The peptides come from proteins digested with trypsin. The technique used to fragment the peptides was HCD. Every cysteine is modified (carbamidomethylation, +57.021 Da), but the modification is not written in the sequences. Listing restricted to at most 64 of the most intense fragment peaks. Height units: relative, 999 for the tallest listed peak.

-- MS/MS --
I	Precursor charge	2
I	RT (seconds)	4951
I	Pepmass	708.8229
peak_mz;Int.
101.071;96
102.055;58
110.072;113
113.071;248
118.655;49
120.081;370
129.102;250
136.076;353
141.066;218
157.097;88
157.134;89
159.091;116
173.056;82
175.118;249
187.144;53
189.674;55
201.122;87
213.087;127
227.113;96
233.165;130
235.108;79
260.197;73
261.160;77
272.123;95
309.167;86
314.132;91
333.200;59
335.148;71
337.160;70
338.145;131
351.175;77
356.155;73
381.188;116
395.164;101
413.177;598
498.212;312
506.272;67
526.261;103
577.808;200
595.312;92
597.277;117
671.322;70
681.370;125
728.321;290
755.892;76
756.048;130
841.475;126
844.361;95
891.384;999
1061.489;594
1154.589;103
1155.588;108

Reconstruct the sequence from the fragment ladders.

A neutral mass of 1415.631 Da follows from the precursor at m/z 708.8229 with charge 2+.

y series, reading in from the C-terminus, initial value water plus a proton (19.018):
y1 175.118: +156.100 = R
y2 335.148: +160.030 = C(+57.02)
y3 498.212: +163.064 = Y
y4 597.277: +99.065 = V
y5 728.321: +131.044 = M
y6 891.384: +163.063 = Y
y8 1061.489: +170.105 = a gap (could be A + V, or G + L/I, in either order)
From the last y ion to the intact peptide (MH+): 355.15 = an unread stretch

The b series goes from the N-terminus, and its starting value is a proton (1.007):
b1 141.066: +140.059 = P with the terminal +43.01
b3 356.155: +215.089 = a gap (could be N + T, or Q + S, in either order)
b4 413.177: +57.022 = G
b5 526.261: +113.084 = L/I

Combined: [Carbamyl]-P<gap 215.089>GLYMVYCR. These steps give only the mass of each gap. Any L could be I.

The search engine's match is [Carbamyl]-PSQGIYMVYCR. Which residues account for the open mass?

- SQ: calculated 215.091, observed 215.089
The peptide's calculated mass is 1415.633 Da.

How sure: 0.99
Matched peaks: 175.118 [y1 +R]; 335.148 [y2 +C]; 498.212 [y3 +Y]; 597.277 [y4 +V]; 728.321 [y5 +M]; 891.384 [y6 +Y]; 1061.489 [y8 +GI]; 141.066 [b1 +[Carbamyl]-P]; 356.155 [b3 +SQ]; 413.177 [b4 +G]; 526.261 [b5 +I]; 338.145 [b3-H2O]; 395.164 [b4-H2O]; 113.071 [a1]; 101.071 [immonium Q]; 136.076 [immonium Y]